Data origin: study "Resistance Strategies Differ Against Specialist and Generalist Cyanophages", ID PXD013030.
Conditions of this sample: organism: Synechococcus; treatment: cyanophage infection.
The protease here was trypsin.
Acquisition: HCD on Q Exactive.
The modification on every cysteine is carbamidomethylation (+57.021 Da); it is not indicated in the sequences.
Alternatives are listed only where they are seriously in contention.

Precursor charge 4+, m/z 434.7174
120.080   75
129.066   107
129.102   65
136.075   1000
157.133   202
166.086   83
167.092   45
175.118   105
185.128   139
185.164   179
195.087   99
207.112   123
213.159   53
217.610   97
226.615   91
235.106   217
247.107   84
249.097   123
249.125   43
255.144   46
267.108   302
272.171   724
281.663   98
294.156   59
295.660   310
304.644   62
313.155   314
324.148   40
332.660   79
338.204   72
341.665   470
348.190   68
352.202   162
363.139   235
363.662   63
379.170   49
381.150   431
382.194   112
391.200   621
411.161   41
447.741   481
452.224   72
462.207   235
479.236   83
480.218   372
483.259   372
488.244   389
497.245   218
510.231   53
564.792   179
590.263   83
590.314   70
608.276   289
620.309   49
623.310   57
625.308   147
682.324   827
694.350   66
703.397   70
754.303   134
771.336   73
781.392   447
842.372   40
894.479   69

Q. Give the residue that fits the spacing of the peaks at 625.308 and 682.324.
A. Here the gap is 57.016, a match for glycine (G) with its residue mass of 57.021.

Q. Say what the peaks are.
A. 175.118 (y1), 272.171 (y2), 488.244 (y4), 625.308 (y5), 313.155 (y5 2+), 682.324 (y6), 341.665 (y6 2+), 781.392 (y7), 391.200 (y7 2+), 894.479 (y8), 447.741 (y8 2+), 483.259 (y9 2+), 564.792 (y10 2+), 267.108 (b2), 381.150 (b3), 480.218 (b4), 608.276 (b5), 304.644 (b5 2+), 771.336 (b6), 842.372 (b7), 255.144 (y2-NH3), 332.660 (y6-H2O 2+), 382.194 (y7-H2O 2+), 620.309 (y11-NH3 2+), 249.097 (b2-H2O), 363.139 (b3-H2O), 462.207 (b4-H2O), 590.263 (b5-H2O), 452.224 (a4), 157.133 (int. AI-CO), 167.092 (int. GH-CO), 185.128 (int. AI), 185.164 (int. IV-CO), 195.087 (int. GH), 207.112 (int. YA-CO), 213.159 (int. IV), 235.106 (int. YA), 294.156 (int. VGH), 348.190 (int. YAI), 411.161 (int. GHSE), 479.236 (int. HNVQ), 136.075 (immonium Y)

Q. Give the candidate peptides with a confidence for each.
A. EHNVQYAIVGHSEPR, probability 99%

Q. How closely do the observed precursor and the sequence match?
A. With a calculated m/z of 434.7182, the error comes to -1.9 ppm.

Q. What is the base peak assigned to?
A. The ion immonium Y accounts for m/z 136.075: the immonium ion of tyrosine.

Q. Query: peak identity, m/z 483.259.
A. At m/z 483.259 the ion is y9 2+, which denotes the last 9 residues (AIVGHSEPR), charge 2+.